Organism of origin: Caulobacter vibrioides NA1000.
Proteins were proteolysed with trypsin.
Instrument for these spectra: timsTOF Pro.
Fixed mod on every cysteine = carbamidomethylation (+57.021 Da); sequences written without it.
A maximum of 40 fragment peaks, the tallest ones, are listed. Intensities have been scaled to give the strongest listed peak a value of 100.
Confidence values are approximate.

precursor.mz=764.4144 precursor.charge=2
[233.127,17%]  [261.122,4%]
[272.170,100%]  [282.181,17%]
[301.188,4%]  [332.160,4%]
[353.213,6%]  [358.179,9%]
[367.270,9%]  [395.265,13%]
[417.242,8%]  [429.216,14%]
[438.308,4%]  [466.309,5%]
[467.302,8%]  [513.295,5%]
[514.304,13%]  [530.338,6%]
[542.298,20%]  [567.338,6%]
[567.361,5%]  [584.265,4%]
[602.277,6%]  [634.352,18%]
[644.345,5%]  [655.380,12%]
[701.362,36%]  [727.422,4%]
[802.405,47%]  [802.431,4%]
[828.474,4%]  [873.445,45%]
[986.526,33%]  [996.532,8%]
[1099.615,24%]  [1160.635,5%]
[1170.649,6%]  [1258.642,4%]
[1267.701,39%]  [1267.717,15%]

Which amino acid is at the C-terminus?
Arginine, i.e. R.

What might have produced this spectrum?
PYPAILATGGLSDPR
Match confidence: confident

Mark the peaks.
ion	m/z
a2	233.127
b2	261.122
y2	272.170
int(PAI)	282.181
int(YPA)	332.160
b3	358.179
int(PAIL)	395.265
b4	429.216
a5	514.304
b5	542.298
y13(2+)	634.352
y6	644.345
b6	655.380
y7	701.362
y8	802.405
y9	873.445
y10	986.526
y11	1099.615
y12	1170.649
y13	1267.701

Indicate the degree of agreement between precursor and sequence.
Theoretical m/z = 764.4119, thus error = +3.2 ppm.

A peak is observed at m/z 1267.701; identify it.
m/z 1267.701 is labelled y13, which refers to the last 13 residues (PAILATGGLSDPR), charge 1+.

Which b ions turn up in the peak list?
b2, b3, b4, b5 and b6.

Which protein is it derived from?
Protease II PtrB (ptrB, A0A0H3C724), residues 652 to 666.